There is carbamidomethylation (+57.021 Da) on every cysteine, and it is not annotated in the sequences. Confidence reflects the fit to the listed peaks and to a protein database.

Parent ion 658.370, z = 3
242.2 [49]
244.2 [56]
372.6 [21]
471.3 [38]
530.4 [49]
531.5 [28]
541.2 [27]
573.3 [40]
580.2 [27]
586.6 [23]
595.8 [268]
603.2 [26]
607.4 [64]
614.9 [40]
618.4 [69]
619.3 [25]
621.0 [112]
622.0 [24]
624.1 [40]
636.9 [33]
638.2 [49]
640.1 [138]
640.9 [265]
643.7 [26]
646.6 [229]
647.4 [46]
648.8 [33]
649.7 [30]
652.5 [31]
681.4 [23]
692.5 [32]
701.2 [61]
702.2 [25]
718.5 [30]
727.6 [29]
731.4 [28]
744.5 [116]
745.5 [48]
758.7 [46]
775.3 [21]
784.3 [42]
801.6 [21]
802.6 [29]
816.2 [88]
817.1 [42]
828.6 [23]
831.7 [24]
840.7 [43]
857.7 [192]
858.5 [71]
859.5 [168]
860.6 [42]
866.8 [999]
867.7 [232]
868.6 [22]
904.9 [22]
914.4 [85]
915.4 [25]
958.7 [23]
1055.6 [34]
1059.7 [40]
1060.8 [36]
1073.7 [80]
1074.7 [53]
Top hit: LKTDDEVLTTLHSLLFK (0.99)
Calculated mass: 1972.0881 Da | Intensity explained: 40% | Bonds covered: 8 of 16 | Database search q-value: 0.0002 | Protein match: DEK-C domain-containing protein (CHLRE_12g513150v5, A8JH97) | Order not shown by the fragments: E6-L8, T10-L11, S13-K17
Matched peaks: 866.8 [y15^2+], 857.7 [y7 or y15-18^2+], 744.5 [y6], 621.0 [y16^3+], 816.2 [y14^2+], 914.4 [b8 or b16^2+], 607.4 [y5], 242.2 [b2], 530.4 [y9^2+], 745.5 [y6 iso1], 573.3 [b5], 1059.7 [y9], 958.7 [y8]

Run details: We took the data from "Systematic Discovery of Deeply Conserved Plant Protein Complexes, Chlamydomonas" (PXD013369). This one is from Chlamydomonas reinhardtii. Recorded for this sample: run type: fraction series; strain: UTEX 2337 (cell wall-less); material: whole cells; extract: nuclear extract (CelLytic PN kit); method: size exclusion fractionation (BioSep-SEC-s4000), Orbitrap Fusion; fraction: 27. The protease here was trypsin. Fragment masses are of low resolution, good to about 0.5 m/z.